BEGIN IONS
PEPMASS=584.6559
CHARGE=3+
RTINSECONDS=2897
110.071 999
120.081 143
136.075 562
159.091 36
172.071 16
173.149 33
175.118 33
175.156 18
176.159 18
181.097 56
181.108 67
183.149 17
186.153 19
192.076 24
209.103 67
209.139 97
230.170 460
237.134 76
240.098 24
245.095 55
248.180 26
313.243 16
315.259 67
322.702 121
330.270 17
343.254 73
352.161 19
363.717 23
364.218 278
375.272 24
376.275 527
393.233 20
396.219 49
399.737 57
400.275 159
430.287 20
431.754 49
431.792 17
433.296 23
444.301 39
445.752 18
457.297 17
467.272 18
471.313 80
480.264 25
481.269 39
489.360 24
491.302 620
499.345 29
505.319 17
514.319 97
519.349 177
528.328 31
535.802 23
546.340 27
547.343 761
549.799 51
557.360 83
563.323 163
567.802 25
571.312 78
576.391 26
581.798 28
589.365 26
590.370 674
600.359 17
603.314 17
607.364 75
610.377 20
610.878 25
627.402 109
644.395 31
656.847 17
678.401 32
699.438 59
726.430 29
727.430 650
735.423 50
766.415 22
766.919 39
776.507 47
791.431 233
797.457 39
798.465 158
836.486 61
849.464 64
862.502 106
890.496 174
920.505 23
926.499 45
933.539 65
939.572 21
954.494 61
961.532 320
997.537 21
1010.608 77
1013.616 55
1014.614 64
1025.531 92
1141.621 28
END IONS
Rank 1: (+229.16)-LGFPM(+15.99)YAHVDK(+229.16)
Chance of being right: 99%
Runners-up: none found
Mods: a TMT 6/10/11-plex tag on the N-terminus, oxidation on M5 and a TMT 6/10/11-plex tag on K11 | Chemical formula: C76[13C]8H128N16[15N]2O20S | Error: -1.3 ppm | Matched intensity: 77% | Protein match: Glycine N-acyltransferase-like protein Keg1 (Keg1, Q9DCY0) | Protein positions: 256-266 | Taxon: Mus musculus | Residues the ladder does not order: none
Explained peaks: 110.071 = immonium H, 120.081 = immonium F, 136.075 = immonium Y, 181.108 = AH-28 internal, 209.103 = AH internal, 209.139 = HV-28 internal, 230.170 = whole tag, 237.134 = HV internal, 245.095 = PM(+15.99) internal, 315.259 = a1, 343.254 = b1, 352.161 = HVD internal, 364.218 = y4(2+), 376.275 = y1, 399.737 = y5(2+), 400.275 = b2, 481.269 = y6(2+), 491.302 = y2, 519.349 = a3, 547.343 = b3, 563.323 = parent-64(3+), 571.312 = y8-64(2+), 581.798 = b8(2+), 590.370 = y3, 603.314 = y8(2+), 644.395 = b4, 727.430 = y4, 791.431 = b5, 798.465 = y5, 890.496 = b6-64, 926.499 = a6, 954.494 = b6, 961.532 = y6, 997.537 = a7, 1025.531 = b7, 1141.621 = y8-64

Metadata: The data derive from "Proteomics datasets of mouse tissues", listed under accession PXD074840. The sample analysed here came from Mus musculus. The peptides come from proteins digested with trypsin. Mass spectrometer Orbitrap Exploris 240, fragmentation HCD.